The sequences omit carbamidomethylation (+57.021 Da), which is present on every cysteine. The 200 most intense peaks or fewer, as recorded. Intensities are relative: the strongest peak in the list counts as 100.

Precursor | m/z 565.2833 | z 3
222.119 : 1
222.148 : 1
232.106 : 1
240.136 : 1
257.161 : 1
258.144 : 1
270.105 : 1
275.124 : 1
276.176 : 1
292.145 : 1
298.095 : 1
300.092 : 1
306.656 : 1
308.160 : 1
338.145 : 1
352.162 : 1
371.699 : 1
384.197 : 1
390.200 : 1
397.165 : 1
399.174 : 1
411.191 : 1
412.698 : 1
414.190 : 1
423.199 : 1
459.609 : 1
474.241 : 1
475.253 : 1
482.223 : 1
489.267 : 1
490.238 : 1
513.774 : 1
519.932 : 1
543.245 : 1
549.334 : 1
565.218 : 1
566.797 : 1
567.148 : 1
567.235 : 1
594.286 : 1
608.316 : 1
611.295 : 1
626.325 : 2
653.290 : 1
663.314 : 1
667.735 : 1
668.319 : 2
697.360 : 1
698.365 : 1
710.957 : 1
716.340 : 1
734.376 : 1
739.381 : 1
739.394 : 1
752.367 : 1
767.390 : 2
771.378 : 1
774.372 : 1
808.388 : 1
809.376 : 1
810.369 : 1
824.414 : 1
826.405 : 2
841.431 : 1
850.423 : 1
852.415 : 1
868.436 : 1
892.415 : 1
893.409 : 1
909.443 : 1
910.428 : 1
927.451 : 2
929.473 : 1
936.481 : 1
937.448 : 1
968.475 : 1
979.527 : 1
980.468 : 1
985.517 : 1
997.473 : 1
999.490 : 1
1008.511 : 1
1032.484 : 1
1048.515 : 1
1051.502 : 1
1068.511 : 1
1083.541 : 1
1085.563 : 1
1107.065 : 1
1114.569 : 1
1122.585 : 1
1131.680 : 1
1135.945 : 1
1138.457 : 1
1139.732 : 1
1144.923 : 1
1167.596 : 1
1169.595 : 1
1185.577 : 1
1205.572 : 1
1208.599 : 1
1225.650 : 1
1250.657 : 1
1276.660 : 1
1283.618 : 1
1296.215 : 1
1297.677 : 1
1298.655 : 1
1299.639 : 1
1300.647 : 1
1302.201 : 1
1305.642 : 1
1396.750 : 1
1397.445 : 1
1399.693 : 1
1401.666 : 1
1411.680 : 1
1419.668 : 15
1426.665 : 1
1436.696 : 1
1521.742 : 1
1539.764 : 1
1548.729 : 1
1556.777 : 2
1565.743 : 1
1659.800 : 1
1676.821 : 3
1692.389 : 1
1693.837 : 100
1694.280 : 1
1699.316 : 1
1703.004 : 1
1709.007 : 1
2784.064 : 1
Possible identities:
- HCVK(hib)GVTEAHVDQK (prob. 0.90)
Modified residues: hydroxyisobutyrylation on K4
Molecular formula: C71H116N22O24S
Calculated mass: 1692.8254 Da
Error: +1.6 ppm
Intensity explained: 85%
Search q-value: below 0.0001
Species: Mus musculus
Precursor neutral mass: 1692.828 Da
Ions assigned:
ion	m/z
y3	390.200
y4	489.267
y5	626.325
y6	697.360
y7	826.405
y8	927.451
y10	1083.541
y11	1297.677
y12	1396.750
y13	1556.777
b2	298.095
b3	397.165
b4	611.295
b5	668.319
b6	767.390
b6++	384.197
b7	868.436
b8	997.473
b9	1068.511
b10	1205.572
b12	1419.668
b13++	774.372
y2-H2O	257.161
y2-NH3	258.144
y5-H2O	608.316
y7-H2O	808.388
y7-NH3	809.376
y8-H2O	909.443
y8-NH3	910.428
y9-H2O	1008.511
b7-H2O	850.423
b8-H2O++	490.238
b10-H2O++	594.286
b12-H2O	1401.666
a2	270.105
a6	739.394
precursor	1693.837
internal EAH	338.145
internal HVD	352.162
internal AHVD	423.199
internal CVK(hib)	474.241

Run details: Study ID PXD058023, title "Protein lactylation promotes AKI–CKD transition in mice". This sample is of Mus musculus origin. Sample conditions: material: kidney. Cleavage enzyme: trypsin. MS used: timsTOF Pro. Where isotope peaks gave a fragment's charge, it was converted to its singly charged m/z.